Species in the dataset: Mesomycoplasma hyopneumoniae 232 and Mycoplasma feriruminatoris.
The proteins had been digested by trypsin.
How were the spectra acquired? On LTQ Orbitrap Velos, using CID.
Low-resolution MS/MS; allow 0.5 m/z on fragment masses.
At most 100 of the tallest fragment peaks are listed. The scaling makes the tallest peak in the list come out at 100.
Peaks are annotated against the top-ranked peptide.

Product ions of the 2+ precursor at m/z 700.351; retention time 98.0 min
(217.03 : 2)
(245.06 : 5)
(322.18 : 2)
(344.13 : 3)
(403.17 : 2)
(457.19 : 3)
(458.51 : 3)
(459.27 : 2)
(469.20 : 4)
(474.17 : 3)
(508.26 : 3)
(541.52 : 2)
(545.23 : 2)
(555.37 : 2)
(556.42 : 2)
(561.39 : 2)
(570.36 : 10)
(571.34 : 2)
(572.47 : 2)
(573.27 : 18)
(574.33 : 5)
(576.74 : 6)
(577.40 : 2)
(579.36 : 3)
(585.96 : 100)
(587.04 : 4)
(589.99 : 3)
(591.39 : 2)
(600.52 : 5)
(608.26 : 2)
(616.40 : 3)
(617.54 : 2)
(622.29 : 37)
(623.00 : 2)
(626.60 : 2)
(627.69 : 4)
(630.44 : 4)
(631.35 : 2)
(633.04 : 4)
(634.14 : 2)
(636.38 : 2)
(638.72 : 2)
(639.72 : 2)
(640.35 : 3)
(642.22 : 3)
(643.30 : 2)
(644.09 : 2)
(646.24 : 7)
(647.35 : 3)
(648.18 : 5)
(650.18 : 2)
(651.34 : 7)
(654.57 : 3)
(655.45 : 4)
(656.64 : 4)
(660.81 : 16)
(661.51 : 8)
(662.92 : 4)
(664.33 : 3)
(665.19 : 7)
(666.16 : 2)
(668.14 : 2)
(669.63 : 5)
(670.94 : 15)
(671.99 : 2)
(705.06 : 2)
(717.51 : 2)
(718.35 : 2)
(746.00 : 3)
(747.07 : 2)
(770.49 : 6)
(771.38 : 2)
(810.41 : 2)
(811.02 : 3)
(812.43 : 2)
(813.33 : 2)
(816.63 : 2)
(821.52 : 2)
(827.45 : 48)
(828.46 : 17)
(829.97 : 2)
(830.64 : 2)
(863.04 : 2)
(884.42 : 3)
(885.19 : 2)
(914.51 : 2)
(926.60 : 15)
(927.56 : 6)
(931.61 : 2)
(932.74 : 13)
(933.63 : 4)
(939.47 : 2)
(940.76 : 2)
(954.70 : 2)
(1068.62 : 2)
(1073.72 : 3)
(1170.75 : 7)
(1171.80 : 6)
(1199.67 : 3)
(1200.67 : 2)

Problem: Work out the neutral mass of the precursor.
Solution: It is 1398.687 Da, since (m/z − 1.00728) × 2 gives that value.

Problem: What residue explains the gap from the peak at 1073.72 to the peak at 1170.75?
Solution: A difference of 97.03 is observed; it matches proline (P), residue mass 97.05.

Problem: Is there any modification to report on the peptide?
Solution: Negative.

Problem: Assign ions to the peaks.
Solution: y4 (570.36) | y6 +SL (770.49) | y7 +G (827.45) | y8 +V (926.60) | y9 +F (1073.72) | y10 +P (1170.75) | y10^2 (585.96) | b4 (474.17) | b5 +V (573.27) | b6 +G (630.44) | b4-NH3 (457.19) | b5-NH3 (556.42) | b8-H2O (812.43) | a5 (545.23) | y4 M+1 (571.34) | b5 M+1 (574.33) | y6 M+1 (771.38) | y7 M+1 (828.46) | y8 M+1 (927.56) | y10 M+1 (1171.80)

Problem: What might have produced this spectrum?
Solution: {"NDPFVGSLTFFR": "99%"}

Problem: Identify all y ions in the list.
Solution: y4, y6, y7, y8, y9 and y10.

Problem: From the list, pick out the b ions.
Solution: b4, b5 and b6.

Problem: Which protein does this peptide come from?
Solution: Elongation factor G (fusA, Q601W8, Mesomycoplasma hyopneumoniae), residues 315 to 326.

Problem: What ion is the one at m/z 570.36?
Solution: m/z 570.36 is identified as y4, representing the last 4 residues (TFFR), charge 1+.